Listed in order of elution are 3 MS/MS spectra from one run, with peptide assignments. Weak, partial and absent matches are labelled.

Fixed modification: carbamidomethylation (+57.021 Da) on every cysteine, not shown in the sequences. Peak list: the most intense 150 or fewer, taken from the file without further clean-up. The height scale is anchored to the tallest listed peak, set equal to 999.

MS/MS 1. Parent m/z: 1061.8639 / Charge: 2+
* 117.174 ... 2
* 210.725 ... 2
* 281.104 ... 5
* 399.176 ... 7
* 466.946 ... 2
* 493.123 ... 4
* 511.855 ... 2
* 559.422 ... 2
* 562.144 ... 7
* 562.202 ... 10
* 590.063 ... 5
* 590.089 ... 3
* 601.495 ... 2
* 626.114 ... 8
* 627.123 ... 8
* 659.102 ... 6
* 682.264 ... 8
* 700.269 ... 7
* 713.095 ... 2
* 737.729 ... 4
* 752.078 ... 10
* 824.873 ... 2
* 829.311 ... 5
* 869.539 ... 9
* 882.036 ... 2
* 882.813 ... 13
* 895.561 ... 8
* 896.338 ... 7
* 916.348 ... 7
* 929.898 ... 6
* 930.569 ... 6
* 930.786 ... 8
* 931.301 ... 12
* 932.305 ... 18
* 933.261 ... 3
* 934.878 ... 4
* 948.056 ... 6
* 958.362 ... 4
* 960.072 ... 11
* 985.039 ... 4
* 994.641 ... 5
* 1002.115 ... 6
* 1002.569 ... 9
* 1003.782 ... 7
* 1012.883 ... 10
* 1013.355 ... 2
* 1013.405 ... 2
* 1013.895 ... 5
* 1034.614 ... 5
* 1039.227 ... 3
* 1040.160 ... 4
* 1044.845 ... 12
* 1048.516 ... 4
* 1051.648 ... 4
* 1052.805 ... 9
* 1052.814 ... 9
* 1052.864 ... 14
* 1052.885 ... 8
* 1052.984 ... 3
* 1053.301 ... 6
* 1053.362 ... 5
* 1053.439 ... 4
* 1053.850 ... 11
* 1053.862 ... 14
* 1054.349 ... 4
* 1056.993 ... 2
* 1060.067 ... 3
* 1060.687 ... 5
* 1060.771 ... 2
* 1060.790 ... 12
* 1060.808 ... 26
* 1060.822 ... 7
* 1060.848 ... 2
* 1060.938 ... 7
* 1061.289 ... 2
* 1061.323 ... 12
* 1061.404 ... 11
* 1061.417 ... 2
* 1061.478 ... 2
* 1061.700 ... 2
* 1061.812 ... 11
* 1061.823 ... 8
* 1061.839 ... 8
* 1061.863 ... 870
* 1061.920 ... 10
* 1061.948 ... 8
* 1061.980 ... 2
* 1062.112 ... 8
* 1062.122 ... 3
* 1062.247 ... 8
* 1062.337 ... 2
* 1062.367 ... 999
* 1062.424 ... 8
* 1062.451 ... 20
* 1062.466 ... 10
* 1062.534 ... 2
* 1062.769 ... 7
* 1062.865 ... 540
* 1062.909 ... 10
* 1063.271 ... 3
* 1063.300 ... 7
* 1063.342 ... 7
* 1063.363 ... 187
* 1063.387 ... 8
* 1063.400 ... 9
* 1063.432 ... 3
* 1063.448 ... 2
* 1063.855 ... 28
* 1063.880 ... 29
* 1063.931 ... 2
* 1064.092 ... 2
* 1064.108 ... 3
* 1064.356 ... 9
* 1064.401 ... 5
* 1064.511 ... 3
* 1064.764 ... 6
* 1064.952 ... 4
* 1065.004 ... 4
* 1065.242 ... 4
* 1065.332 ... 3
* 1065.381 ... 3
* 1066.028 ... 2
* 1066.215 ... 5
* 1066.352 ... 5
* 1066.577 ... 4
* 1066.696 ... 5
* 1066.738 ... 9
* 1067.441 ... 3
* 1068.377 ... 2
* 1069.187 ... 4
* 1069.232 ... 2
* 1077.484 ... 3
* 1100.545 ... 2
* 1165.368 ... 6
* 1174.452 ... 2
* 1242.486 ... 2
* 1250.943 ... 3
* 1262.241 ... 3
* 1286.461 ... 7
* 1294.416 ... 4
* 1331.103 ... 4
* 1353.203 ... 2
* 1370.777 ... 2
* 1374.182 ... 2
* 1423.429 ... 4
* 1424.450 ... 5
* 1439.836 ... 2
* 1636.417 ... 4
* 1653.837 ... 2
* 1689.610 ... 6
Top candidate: FNHDGEEEEEDDDY(ph)GSR
Reliability: fairly high
Ion assignments: 562.202 y4 | 1165.368 y9 | 1294.416 y10 | 1423.429 y11 | 399.176 b3 | 700.269 b6 | 829.311 b7 | 958.362 b8 | 931.301 b15²⁺ | 682.264 b6-H2O | 1012.883 precursor-H3PO4²⁺ | 1052.864 precursor-H2O²⁺ | 1061.863 precursor²⁺

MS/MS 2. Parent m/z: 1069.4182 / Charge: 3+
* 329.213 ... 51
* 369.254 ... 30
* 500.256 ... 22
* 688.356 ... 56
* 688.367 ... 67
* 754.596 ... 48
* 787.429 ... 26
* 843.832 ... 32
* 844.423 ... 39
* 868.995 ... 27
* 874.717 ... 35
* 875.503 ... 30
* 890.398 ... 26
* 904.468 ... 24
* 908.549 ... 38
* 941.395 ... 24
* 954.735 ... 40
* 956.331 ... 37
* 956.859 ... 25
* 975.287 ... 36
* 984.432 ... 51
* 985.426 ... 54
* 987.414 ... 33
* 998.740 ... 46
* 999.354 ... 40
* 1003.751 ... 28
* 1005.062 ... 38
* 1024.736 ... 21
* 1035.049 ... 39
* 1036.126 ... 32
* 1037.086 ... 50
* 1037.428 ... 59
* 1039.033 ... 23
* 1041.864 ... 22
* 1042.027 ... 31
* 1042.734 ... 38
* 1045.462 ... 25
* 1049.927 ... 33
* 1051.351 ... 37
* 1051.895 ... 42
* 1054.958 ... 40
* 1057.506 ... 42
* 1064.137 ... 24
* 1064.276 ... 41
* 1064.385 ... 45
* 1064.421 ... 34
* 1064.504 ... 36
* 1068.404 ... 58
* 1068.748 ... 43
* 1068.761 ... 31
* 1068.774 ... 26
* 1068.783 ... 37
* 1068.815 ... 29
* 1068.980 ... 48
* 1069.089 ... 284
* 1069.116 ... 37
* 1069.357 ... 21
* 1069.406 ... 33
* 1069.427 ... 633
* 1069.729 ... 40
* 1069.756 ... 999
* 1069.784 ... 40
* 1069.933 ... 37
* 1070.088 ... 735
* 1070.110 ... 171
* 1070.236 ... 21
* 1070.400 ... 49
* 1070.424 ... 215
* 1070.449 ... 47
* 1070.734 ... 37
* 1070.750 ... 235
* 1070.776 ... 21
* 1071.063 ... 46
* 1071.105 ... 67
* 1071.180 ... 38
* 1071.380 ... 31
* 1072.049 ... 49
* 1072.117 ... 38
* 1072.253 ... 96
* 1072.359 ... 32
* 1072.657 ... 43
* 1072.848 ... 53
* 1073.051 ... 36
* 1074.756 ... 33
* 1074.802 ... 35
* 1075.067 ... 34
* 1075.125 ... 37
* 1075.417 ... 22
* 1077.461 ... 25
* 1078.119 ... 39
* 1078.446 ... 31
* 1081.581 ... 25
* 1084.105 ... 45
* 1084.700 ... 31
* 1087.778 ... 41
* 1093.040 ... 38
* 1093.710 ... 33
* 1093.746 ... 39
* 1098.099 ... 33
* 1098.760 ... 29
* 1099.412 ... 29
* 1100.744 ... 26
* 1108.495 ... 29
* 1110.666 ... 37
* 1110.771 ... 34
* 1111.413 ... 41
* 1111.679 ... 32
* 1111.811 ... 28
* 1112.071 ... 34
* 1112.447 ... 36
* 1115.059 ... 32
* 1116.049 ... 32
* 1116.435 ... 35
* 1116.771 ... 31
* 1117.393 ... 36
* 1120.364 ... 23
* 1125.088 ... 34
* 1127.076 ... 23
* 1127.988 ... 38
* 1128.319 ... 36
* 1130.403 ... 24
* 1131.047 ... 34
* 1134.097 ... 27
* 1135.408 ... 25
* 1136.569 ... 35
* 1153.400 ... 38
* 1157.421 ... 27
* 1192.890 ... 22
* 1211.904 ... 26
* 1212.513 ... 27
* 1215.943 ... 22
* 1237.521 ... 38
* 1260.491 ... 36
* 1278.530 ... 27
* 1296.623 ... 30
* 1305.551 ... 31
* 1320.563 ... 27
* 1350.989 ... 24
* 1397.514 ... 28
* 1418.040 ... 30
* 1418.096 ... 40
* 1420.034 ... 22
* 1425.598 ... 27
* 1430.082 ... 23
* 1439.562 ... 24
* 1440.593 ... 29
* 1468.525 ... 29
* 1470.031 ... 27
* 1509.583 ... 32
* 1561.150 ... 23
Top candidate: no reliable match

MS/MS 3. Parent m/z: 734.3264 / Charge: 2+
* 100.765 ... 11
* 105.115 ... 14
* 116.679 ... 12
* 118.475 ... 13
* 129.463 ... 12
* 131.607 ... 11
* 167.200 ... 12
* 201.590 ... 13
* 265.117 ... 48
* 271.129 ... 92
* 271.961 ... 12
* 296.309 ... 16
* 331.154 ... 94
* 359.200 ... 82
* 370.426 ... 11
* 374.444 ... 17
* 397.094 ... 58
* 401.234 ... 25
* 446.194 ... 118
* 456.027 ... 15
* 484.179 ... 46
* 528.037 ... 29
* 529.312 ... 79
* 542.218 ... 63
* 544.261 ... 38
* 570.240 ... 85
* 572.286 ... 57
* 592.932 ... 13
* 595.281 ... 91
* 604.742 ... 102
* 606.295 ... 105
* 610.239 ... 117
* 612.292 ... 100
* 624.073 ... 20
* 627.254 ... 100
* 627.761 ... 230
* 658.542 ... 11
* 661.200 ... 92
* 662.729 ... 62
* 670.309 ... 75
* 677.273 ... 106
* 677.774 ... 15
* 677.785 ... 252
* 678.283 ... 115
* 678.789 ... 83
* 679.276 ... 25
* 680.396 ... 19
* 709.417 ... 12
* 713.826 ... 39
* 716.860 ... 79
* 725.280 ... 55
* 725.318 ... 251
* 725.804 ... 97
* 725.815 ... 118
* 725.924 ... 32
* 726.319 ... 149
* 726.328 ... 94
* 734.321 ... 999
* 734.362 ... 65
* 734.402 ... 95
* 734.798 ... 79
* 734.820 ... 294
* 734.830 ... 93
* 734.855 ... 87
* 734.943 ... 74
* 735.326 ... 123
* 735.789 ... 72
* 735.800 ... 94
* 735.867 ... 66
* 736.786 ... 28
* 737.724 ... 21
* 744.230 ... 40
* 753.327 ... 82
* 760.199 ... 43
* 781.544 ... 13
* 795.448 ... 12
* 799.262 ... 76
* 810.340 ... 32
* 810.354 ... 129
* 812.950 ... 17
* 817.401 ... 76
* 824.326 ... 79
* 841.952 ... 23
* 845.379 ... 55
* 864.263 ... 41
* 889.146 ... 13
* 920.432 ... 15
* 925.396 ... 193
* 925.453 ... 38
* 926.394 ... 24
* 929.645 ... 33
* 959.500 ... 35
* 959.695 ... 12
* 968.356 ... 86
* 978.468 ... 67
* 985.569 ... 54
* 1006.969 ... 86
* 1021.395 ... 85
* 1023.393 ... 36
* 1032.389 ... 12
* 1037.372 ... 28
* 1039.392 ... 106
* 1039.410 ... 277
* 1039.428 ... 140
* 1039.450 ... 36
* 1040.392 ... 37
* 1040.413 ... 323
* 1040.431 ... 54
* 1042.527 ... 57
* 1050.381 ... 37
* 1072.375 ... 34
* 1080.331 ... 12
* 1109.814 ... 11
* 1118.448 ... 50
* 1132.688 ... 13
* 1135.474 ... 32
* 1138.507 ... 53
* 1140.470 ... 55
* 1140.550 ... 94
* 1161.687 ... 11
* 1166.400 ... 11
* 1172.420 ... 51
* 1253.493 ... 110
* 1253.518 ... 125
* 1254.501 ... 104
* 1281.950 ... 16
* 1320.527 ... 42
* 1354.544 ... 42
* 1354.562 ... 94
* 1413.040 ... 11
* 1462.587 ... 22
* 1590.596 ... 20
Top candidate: ITDVDNGYY(ph)TVK
Reliability: medium
Also possible: ITDVDNGY(ph)YTVK [very low]
The peaks do not settle the modification site.
Ion assignments under the best match: 753.327 y5 | 810.340 y6 | 1039.410 y8 | 1253.518 y10 | 627.254 y10²⁺ | 1354.562 y11 | 677.785 y11²⁺ | 544.261 b5 | 1021.395 y8-H2O | 725.318 precursor-H2O²⁺ | 725.804 precursor-NH3²⁺ | 734.321 precursor²⁺ | 678.283 y11²⁺+i | 678.789 y11²⁺+2i | 725.815 precursor-H2O²⁺+i | 726.319 precursor-H2O²⁺+2i

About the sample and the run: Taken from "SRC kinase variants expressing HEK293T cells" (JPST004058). The sample is from Homo sapiens. Experimental condition: strain: HEK293T; material: cell lysate; extract: TiO2 phosphopeptide enrichment. The proteins were cleaved with trypsin.